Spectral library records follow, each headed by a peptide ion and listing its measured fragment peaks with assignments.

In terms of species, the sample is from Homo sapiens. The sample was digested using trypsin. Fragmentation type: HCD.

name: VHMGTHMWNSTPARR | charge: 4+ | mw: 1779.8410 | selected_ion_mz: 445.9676
mass	Abundance	label
129.102	42.0
130.050	13.7
136.076	44.2
147.076	19.0
147.113	8.7
159.092	16.4	immonium W
166.061	31.8
175.119	32.0	y(1)
193.108	13.3
209.139	14.0	a(2)
220.108	22.4
235.144	22.4
237.134	49.2	b(2)
250.159	10.3	y(4)^2
265.118	9.7
268.623	14.6
269.105	13.1
282.620	13.1
290.132	9.4
293.113	9.0
303.145	15.8
310.140	9.3
318.157	12.0
359.028	21.9
359.240	18.6
387.739	9.3
401.219	30.2	y(7)^2
415.212	10.5
419.208	25.9	y(10)^3
421.200	67.4	y(14)^4
421.451	64.9	y(14)^4 isotope
427.176	11.7	HMGT internal
458.306	15.3
471.754	9.9
471.898	15.2	y(12)^3
472.243	18.1
482.284	17.8	y(4)-NH3
494.259	100.0	y(8)^2
499.309	21.0	y(4)
510.238	11.5
515.578	39.5	y(13)^3
525.759	17.0
526.252	12.4
527.269	10.3
529.313	19.5
536.272	8.7
537.771	10.8
547.305	9.2
547.644	11.8
559.356	9.6
559.780	73.5	y(9)^2
561.263	12.5	y(14)^3
564.235	14.9
580.288	27.3
607.308	12.5
610.811	12.9
618.307	10.5
628.307	20.1	y(10)^2
707.345	36.1	y(12)^2
715.355	21.7
743.348	18.9
784.397	10.8
829.419	18.5
942.497	9.9
P(correct): 99%

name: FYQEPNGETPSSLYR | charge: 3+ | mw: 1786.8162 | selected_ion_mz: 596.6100
mass	Abundance	label
120.081	26.4	immonium F
129.103	6.5
136.076	28.2	immonium Y
171.150	7.9
175.120	7.9	y(1)
181.062	5.6
185.093	4.8	PS internal
187.072	7.5	GE internal
187.145	3.0
212.104	9.9	PN internal
215.140	6.7
216.098	15.1
230.115	2.7	QE-CO internal
231.098	5.9	ET internal
240.099	2.9	QE-H2O internal
241.084	3.0
258.109	10.5	QE internal
262.153	19.0
283.145	34.2	a(2)
292.129	5.7	YQ internal
302.136	8.1
311.142	10.6	b(2)
338.184	7.8	y(2)
353.148	2.8
361.697	38.2	y(6)^2
381.141	7.5
398.169	11.1	EPNG internal
412.222	6.0	y(7)^2
421.174	2.7	YQE internal
439.200	7.5	b(3)
451.267	2.7	y(3)
481.212	2.7
499.217	7.7	PNGET internal
509.205	5.6
537.754	5.1
538.302	17.5	y(4)
568.239	9.4	b(4)
579.317	52.7
587.775	5.1
588.276	14.3
593.289	2.6
601.797	10.0	y(11)-H2O^2
625.333	34.2	y(5)
629.266	7.3
637.814	5.4
673.333	8.4
704.375	5.3	y(6)-H2O
722.386	100.0	y(6)
737.848	4.8
743.312	8.9
779.390	6.4
788.373	14.0
793.441	2.6
814.341	15.4
823.432	19.9	y(7)
836.358	5.7	b(7)
927.429	9.8
965.410	6.0	b(8)
991.496	4.6	y(9)-H2O
992.520	10.2
1074.502	9.8
1175.553	16.2
1202.583	6.7	y(11)-H2O
1274.608	2.6
P(correct): 90%